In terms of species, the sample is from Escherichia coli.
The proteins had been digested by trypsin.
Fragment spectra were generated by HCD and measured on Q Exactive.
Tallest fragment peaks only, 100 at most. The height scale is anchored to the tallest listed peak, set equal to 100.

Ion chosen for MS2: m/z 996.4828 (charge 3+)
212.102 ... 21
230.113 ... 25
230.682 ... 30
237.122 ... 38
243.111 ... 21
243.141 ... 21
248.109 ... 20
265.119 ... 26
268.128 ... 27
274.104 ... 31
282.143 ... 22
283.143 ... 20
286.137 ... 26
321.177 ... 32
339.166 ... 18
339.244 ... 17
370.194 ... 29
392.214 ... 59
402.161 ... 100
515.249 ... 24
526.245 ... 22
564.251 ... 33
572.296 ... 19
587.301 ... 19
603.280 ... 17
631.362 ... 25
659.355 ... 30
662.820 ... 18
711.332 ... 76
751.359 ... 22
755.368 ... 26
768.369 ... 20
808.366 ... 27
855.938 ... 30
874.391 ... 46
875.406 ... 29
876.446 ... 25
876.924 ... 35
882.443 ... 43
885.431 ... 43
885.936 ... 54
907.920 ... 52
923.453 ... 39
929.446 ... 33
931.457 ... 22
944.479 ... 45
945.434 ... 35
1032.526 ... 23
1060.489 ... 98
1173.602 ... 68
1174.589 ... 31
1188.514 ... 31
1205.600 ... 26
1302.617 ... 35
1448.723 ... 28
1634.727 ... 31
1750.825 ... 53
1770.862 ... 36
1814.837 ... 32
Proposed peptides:
1. [+57.0215]-ATGDIATVHHLPPTLM[+15.9949]AQWYFGDASSK	35%
2. none of these	65%
Neutral mass: 2986.427 Da
Assigned peaks:
b2-H2O 212.10
b2 230.11
internal-TGD 274.10
internal-GDI 286.14
y3 321.18
y4 392.21
b4 402.16
b5 515.25
b11^2+ 587.30
y7 711.33
b16-H2O^2+ 855.94
y8 874.39
y16^2+ 907.92
b9 923.45
y9 1060.49
b11 1173.60
y10 1188.51
y16 1814.84